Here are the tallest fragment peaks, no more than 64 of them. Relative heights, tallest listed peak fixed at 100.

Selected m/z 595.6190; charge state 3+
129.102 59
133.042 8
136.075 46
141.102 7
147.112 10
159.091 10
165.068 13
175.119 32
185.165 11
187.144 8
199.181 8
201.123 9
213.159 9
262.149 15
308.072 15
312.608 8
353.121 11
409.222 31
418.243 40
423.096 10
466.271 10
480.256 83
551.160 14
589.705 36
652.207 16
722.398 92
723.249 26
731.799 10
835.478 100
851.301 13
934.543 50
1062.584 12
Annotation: 175.119 y1 | 262.149 y2 | 409.222 y3 | 480.256 y4 | 722.398 y5 | 835.478 y6 | 418.243 y6++ | 934.543 y7 | 1062.584 y8 | 308.072 b2 | 423.096 b3 | 551.160 b4 | 652.207 b5 | 723.249 b6 | 851.301 b7 | 185.165 internal VL-CO | 213.159 internal VL | 133.042 imm(C(cam))
Potential peptides:
1. M(ox)C(cam)DQTAQVLK(gg)AFSR - 99%
Molecular formula: C73H121N23O25S2 | Theoretical neutral mass: 1783.8345 Da | Share of listed intensity explained: 70% | Measured neutral mass: 1783.835 Da | Order taken from the database: M1-C2

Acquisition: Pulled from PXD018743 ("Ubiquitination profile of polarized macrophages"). Origin (species): Mus musculus. Experimental condition: material: macrophages; treatment: interleukin-4; extract: K-ε-GG ubiquitin remnant peptide enrichment. Peptides were generated by digestion with trypsin. The measurements used Q Exactive as the mass spectrometer and HCD for fragmentation.